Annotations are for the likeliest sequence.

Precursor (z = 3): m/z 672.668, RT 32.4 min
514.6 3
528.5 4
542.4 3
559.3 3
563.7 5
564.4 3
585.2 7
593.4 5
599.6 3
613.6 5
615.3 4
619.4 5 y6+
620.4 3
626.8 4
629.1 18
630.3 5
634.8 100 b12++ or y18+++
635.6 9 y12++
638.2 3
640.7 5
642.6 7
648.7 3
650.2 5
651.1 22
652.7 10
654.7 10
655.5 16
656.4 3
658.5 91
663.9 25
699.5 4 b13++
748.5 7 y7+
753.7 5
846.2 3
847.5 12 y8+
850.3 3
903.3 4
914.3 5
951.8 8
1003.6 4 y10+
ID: (carb)-APNGQHVHEGVVESGTVQK (confidence 85%); else something else (confidence 15%)
PTMs: carbamylation on the N-terminus
Elemental formula: C84H134N28O30
Theoretical neutral mass: 2014.9821 Da
Share of listed intensity explained: 31%
Protein: Alanine--tRNA ligase (alaS, O34526)
Measured neutral mass: 2014.982 Da
Residues the ladder does not order: A1-V7, H8-E9, G10-V11, S14-K19

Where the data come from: Species: Bacillus subtilis subsp. subtilis str. 168. Conditions of this sample: strain: 168 trp+; material: cells; extract: Lys-C digest; method: LTQ Orbitrap Elite, CID. Fragmentation type: CID. Expect fragment mass errors of up to 0.5 m/z.